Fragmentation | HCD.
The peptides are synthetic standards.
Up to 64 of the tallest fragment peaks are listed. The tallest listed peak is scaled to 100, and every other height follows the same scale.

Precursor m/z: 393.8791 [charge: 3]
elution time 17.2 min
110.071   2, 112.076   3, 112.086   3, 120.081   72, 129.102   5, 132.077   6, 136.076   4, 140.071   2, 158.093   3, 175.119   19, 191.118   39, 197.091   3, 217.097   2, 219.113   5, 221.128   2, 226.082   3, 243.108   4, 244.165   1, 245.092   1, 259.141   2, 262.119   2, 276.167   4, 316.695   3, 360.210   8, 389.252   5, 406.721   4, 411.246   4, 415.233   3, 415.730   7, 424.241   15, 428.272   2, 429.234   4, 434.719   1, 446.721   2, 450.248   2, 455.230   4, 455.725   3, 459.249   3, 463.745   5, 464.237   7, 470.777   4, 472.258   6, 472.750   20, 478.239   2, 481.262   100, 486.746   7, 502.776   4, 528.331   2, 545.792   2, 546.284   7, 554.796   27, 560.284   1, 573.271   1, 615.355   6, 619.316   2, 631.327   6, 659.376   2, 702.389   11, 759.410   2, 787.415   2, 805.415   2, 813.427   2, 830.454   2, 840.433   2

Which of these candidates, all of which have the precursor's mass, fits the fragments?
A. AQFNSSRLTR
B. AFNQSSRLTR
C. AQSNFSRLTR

AFNQSSRLTR, choice B. Series b and y, matched ions: 6 for A, 9 for B and 5 for C.

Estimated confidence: high
Ions assigned: 481.262 y8++; 120.081 imm(F); 191.118 a2; 554.796 y9++; 472.750 y8-NH3++; 175.119 y1; 424.241 y7++; 702.389 y6-NH3; 360.210 y6++; 415.730 y7-NH3++; 546.284 y9-NH3++; 615.355 y5-NH3; 472.258 y8-H2O++; 389.252 y3; 219.113 b2; 276.167 y2; 243.108 int(NQ); 316.695 y5++; 158.093 y1-NH3; 415.233 y7-H2O++; 112.086 imm(R-NH3); 830.454 y7-NH3; 262.119 int(FN); 545.792 y9-H2O++; 259.141 y2-NH3